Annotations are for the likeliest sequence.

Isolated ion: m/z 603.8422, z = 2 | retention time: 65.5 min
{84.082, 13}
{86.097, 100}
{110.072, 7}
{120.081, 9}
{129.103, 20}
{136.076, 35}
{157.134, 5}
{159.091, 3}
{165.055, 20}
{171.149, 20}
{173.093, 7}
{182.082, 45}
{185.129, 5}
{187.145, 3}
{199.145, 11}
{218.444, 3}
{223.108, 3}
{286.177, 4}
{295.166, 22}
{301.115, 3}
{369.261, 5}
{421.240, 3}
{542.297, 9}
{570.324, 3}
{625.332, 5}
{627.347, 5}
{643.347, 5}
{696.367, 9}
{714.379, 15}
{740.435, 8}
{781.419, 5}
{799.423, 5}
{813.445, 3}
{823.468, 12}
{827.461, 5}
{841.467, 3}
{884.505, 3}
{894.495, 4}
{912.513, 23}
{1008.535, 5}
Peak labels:
y(1) 182.08
y(2) 295.17
y(9) 1008.54
b(2) 199.15
b(5) 570.32
b(6) 627.35
b(7) 740.44
b(8) 841.47
b(8)++ 421.24
b(9) 912.51
b(8)-H2O 823.47
b(9)-H2O 894.50
a(2) 171.15
internal AL-CO 157.13
internal TA 173.09
internal AL 185.13
internal ITA 286.18
internal NEG 301.12
imm K-NH3 84.08
imm L/I 86.10
imm Y 136.08
Peptide matches:
- VVKNEGITALY (99%)
Modified residues: none
Elemental formula: C55H91N13O17
Monoisotopic mass: 1205.6656 Da
Precursor error: +3.5 ppm
Share of listed intensity explained: 71%
Cleavages seen: 7 of 10
Source protein: Mitochondrial ornithine transporter 1 (SLC25A15, Q9Y619)
Position in protein: 256-266
Protein's organism: Homo sapiens

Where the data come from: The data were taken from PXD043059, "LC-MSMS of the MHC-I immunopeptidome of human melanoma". Origin (species): Homo sapiens. Sample conditions: extract: MHC class I immunoprecipitated peptides. These peptides were analyzed without prior protease digestion. Acquisition was done on orbitrap.